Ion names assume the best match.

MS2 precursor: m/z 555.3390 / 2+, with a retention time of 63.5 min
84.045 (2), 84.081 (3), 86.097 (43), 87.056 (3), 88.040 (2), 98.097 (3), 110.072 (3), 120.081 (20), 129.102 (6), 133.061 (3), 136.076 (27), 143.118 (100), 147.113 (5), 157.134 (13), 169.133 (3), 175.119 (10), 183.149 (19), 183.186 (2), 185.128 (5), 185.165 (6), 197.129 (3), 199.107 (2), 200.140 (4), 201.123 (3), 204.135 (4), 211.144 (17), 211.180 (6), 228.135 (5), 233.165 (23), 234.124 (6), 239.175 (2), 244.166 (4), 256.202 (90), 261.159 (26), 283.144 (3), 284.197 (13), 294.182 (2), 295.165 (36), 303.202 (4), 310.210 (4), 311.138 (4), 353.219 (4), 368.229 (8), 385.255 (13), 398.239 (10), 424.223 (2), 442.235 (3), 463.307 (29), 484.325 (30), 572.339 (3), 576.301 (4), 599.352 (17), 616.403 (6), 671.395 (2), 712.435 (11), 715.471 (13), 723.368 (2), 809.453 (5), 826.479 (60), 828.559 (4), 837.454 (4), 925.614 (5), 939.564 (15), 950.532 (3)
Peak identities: y1 +R = 175.119, y3 +PL = 385.255, y4 +V = 484.325, y5 +D = 599.352, y6 +I = 712.435, y7 +N = 826.479, y8 +L = 939.564, b2 +[Carbamidomethyl]-LL = 284.197, b3 +N = 398.239, y3-NH3 = 368.229, y7-NH3 = 809.453, a1 = 143.118, a2 = 256.202, internal VP-CO = 169.133, internal PL-CO = 183.149, internal VP = 197.129, internal LN-CO = 200.140, internal PL = 211.144, internal LN = 228.135, internal VPL = 310.210, Imm-L/I = 86.097, Imm-N = 87.056, Imm-D = 88.040
Peptide call: [Carbamidomethyl]-LLNIDVPLR, strong, 85%
Mods: carbamidomethylation on the N-terminus; Molecular formula: C50H88N14O14; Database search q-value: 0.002; Source protein: Complex I-49kD (PSYICH_LOCUS192, A0A9P0CHT5); Residues: 160-168; Species: Psylliodes chrysocephalus; Order not fixed by the main ion series: P7-L8

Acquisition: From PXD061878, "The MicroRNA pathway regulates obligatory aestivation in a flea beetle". Taxon: Psylliodes chrysocephalus. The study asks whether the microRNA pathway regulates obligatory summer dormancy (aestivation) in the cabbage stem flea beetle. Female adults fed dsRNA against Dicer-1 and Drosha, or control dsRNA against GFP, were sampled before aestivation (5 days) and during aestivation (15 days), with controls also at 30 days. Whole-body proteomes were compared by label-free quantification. The sample: material: whole body, adult females (pool of 4). Digestion enzyme: trypsin. Acquisition details: instrument Q Exactive, fragmentation HCD.